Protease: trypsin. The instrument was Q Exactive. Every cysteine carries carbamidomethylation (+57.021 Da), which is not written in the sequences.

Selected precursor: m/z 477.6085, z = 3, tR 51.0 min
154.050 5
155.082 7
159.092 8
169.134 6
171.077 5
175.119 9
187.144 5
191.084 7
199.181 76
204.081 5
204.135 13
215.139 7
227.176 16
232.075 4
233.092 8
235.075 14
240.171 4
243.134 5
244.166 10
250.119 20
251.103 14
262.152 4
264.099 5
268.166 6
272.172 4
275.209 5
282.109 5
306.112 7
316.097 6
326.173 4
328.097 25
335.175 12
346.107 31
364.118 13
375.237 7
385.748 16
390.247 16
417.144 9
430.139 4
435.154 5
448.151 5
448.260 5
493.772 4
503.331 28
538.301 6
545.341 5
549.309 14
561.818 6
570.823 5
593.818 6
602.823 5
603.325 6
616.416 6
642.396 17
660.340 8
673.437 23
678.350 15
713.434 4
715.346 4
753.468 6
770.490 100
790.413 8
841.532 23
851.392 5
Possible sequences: {"LIESM[Oxidation]APGIISRK": "99%"}
Mods: oxidation on M5
Elemental formula: C62H111N17O19S
Calculated monoisotopic mass: 1429.7963 Da
Mass error: +5.2 ppm
Matched intensity: 58%
Bonds covered: 8 of 12
Measured neutral mass: 1429.804 Da
Residues the ladder does not order: S4-M5, S11-K13
Annotated peaks: 390.25: y3, 503.33: y4, 616.42: y5, 673.44: y6, 770.49: y7, 385.75: y7 2+, 841.53: y8, 538.30: y10 2+, 602.82: y11 2+, 227.18: b2, 753.47: y7-NH3, 570.82: y11-CH4SO 2+, 593.82: y11-H2O 2+, 199.18: a2, 155.08: internal-PG, 215.14: internal-IE-CO, 235.08: internal-SM[Oxidation], 243.13: internal-IE, 268.17: internal-PGI, 306.11: internal-SM[Oxidation]A, 346.11: internal-ESM[Oxidation]-H2O, 364.12: internal-ESM[Oxidation], 435.15: internal-ESM[Oxidation]A, 603.33: y11 2+ isotope